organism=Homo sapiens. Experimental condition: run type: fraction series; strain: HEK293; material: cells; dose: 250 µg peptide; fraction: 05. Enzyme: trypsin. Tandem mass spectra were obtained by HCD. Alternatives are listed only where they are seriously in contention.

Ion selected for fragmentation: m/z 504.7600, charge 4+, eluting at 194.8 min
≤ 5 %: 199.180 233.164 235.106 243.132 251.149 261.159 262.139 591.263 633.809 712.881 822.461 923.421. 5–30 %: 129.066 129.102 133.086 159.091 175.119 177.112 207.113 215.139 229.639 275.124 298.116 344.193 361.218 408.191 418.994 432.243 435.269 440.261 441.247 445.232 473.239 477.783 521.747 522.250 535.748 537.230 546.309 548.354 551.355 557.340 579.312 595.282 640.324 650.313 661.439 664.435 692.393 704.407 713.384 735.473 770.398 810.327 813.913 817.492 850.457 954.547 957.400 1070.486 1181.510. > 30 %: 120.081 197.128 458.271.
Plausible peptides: {"EIFSDWFHHIFVPSVR": "fairly confident"}
Modifications: none
Elemental formula: C98H134N24O23
Error: +2.7 ppm
Intensity explained: 65%
From protein: Jerky protein homolog (JRK, O75564)
Taxon: Homo sapiens
Precursor neutral mass: 2015.011 Da
Residues whose order the peaks leave open: E1-I2, W6-F7, S14-V15
Fragment annotation: 120.081 imm(F), 159.091 imm(W), 175.119 y1, 197.128 VP internal, 207.113 FS-CO internal, 215.139 a2, 229.639 y4++, 233.164 IF-CO internal, 235.106 FS internal, 243.132 b2, 251.149 HI internal, 261.159 IF internal, 275.124 HH internal, 344.193 y3-NH3, 361.218 y3, 440.261 y4-H2O, 441.247 y4-NH3, 458.271 y4, 477.783 y8++, 546.309 y9++, 557.340 y5, 591.263 b9-H2O++, 704.407 y6, 712.881 y11++, 713.384 y11++ isotope, 770.398 y12++, 813.913 y13++, 817.492 y7, 954.547 y8, 1181.510 b9-H2O